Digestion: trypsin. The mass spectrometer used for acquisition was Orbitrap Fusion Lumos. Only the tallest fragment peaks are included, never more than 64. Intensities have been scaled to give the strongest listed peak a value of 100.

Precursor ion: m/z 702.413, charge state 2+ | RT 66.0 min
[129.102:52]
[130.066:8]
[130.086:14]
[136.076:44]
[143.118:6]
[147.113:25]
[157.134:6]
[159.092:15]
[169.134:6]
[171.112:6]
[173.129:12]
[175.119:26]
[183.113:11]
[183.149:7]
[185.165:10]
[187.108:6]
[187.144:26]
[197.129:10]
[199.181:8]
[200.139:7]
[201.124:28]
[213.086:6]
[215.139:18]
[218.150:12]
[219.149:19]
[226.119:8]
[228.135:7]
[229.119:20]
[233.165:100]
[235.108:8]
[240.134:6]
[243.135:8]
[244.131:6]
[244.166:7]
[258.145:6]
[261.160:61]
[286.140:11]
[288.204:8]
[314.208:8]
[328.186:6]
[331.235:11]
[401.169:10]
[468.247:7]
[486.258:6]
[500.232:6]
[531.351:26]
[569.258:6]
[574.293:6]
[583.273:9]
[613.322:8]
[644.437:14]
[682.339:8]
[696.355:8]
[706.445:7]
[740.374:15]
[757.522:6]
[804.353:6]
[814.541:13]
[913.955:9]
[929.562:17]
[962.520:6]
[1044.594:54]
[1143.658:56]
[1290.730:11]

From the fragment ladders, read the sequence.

With a charge of 2+, the precursor at m/z 702.413 amounts to 1402.811 Da as a neutral molecule.

y series, C-terminal residue first, counted from water plus a proton (19.018):
y1 147.113: +128.095 = K
y2 218.150: +71.037 = A
y3 331.235: +113.085 = L/I
y5 531.351: +200.116 = a gap that could be L/I + S, or T + V
y6 644.437: +113.086 = L/I
y7 757.522: +113.085 = L/I
y8 814.541: +57.019 = G
y9 929.562: +115.021 = D
y10 1044.594: +115.032 = D
y11 1143.658: +99.064 = V
y12 1290.730: +147.072 = F
Beyond the last y ion, up to the whole peptide (MH+): 113.09 = L/I

The steps fix LFVDDGLL<200.116>LAK, where a mass stands for residues that they leave open. Each L may be isoleucine.

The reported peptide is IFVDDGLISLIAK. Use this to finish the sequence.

200.116 Da is SL, whose residues add up to 200.116.
Its calculated mass is 1402.807 Da, and the precursor gives 1402.811.

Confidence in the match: 0.99
Assignments:
mz,ion
129.102,y(1)-H2O
130.086,y(1)-NH3
143.118,internal GL-CO
147.113,y(1)
171.112,internal GL
200.139,y(2)-H2O
201.124,y(2)-NH3
218.150,y(2)
233.165,a(2)
261.160,b(2)
286.140,internal DGL
314.208,y(3)-NH3
331.235,y(3)
401.169,internal DDGL
531.351,y(5)
644.437,y(6)
757.522,y(7)
814.541,y(8)
929.562,y(9)
1044.594,y(10)
1143.658,y(11)
1290.730,y(12)